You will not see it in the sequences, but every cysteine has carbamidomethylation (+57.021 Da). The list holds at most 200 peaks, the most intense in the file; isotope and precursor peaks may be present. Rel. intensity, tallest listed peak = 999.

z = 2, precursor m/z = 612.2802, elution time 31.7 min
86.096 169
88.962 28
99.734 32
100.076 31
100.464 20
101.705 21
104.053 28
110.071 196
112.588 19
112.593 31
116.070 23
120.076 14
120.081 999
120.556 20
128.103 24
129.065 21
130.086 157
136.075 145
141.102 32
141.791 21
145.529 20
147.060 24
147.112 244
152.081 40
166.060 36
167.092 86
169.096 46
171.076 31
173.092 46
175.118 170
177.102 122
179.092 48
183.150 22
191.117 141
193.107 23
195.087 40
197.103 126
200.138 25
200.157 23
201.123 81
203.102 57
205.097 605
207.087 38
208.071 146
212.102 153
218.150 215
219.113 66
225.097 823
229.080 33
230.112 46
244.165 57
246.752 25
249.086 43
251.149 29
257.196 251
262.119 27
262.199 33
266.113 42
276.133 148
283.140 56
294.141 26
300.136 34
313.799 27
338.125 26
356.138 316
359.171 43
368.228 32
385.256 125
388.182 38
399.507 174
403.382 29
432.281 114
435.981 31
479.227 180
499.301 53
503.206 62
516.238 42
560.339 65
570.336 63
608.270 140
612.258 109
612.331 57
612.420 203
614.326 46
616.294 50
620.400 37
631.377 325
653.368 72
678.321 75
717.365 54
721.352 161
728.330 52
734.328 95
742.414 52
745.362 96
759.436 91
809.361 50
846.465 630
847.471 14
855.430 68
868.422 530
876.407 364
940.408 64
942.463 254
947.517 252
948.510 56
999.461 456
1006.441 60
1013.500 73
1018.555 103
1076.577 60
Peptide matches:
1. SHMFIECTAK - 99%
Modified residues: only the fixed ones
Elemental formula: C52H82N14O16S2
Mass error: -1.3 ppm
Cleavages seen: 7 of 9
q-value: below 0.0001
Taxon: Schistosoma mansoni
Neutral mass: 1222.546 Da
Residues the ladder does not order: S1-H2, C7-T8
Matched peaks: 147.112 y1; 218.150 y2; 479.227 y4; 608.270 y5; 721.352 y6; 868.422 y7; 999.461 y8; 225.097 b2; 356.138 b3; 503.206 b4; 616.294 b5; 130.086 y1-NH3; 200.138 y2-H2O; 201.123 y2-NH3; 207.087 b2-H2O; 338.125 b3-H2O; 197.103 a2; 173.092 TA internal; 86.096 Imm-L/I; 104.053 Imm-M; 110.071 Imm-H; 120.081 Imm-F
Looks chimeric with: FGATSQAQTLAK (2+, m/z 611.82): 205.097 b2; 276.133 b3; 432.281 y4; 560.339 y5; 631.377 y6; 759.436 y7; 846.465 y8; 947.517 y9; 1018.555 y10

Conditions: Species sampled: Schistosoma mansoni. Experimental condition: material: esophageal fragment of adult worm; time: adult, 45 days after mouse infection. The peptides result from digestion with trypsin. Source instrument: Q Exactive HF.